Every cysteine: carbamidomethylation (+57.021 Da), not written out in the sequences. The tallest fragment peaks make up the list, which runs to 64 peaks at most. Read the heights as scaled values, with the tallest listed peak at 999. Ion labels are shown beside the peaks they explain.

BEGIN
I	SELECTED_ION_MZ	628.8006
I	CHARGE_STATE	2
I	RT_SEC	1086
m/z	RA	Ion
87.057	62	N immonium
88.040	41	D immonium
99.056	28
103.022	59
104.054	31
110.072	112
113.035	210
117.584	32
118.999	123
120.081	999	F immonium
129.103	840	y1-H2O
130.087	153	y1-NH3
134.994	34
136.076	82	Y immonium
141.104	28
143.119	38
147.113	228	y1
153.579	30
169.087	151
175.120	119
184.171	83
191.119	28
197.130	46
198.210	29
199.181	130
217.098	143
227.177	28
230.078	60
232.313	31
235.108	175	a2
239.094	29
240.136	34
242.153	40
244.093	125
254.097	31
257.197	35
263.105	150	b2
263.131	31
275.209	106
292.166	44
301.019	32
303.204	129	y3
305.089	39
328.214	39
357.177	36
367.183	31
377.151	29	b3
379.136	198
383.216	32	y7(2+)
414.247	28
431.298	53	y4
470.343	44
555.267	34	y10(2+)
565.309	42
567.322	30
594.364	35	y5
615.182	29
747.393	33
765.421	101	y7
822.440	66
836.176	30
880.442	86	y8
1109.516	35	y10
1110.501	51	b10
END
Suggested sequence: FDNDGNYKGVK
Assignment confidence: very high
Error: +2.6 ppm
Matched intensity: 55%
Bond coverage: 8 of 10
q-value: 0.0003
From protein: Hydrazine synthase subunit alpha (kuste2861, Q1Q0T2)
Location: 626-636
Neutral mass: 1255.587 Da
Order not fixed by the main ion series: G5-N6, G9-V10

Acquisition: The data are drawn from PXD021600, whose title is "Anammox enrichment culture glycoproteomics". Species listed for the study: Candidatus Kuenenia stuttgartensis and Candidatus Brocadia sapporoensis. Experimental condition: material: enrichment culture biomass. Peptides were produced with trypsin as the protease. Instrument: Q Exactive; fragmentation: HCD.